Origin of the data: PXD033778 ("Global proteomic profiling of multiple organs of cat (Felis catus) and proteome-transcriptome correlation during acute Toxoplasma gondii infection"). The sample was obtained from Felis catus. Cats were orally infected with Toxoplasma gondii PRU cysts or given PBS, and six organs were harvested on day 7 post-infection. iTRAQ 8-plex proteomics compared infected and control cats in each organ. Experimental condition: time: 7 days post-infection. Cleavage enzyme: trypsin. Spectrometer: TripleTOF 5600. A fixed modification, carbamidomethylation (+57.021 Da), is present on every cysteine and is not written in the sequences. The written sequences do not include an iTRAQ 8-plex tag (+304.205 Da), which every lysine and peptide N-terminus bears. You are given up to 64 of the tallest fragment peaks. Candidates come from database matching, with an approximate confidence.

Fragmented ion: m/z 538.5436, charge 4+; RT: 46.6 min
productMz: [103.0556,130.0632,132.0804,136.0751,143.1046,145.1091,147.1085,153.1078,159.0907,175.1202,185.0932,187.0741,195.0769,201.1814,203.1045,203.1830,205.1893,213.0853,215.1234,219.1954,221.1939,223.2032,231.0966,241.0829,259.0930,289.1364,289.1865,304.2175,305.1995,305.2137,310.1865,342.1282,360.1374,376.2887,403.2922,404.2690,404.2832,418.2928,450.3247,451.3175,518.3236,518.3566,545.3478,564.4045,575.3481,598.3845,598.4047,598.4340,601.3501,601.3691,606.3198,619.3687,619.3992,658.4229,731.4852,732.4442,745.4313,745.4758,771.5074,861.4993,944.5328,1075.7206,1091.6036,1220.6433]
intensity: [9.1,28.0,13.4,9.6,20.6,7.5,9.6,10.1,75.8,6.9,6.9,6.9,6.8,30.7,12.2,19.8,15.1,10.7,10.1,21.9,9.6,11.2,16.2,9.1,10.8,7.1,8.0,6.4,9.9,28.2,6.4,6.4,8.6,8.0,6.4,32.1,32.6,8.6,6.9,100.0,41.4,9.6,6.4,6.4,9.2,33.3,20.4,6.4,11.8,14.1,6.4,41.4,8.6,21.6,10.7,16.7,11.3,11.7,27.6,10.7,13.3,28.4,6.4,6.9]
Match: VNTLETEEWFFK
Chance of being right: 99%
Other contenders: none found
Mods: only the fixed ones | Chemical formula: C87[13C]14H151N21[15N]2O28 | Calculated monoisotopic mass: 2150.1509 Da | Share of listed intensity explained: 42% | Backbone bonds with an ion: 9 of 11 | Protein: Tyrosine-protein kinase (LYN, A0ABI7XVN4) | Protein positions: 160-171 | Protein's organism: Felis catus | Residues whose order the peaks leave open: T6-E7, W9-F10
Peak assignments: y1 at 451.3175; imm W at 159.0907; b2 at 518.3236; b3 at 619.3687; y2 at 598.3845; b1 at 404.2832; intact tag at 305.2137; b4 at 732.4442; b3-18 at 601.3691; b6-18 at 944.5328; b5 at 861.4993; int. ETE at 360.1374; a1 at 376.2887; b8 at 1220.6433; b7 at 1091.6036; int. ETE-18 at 342.1282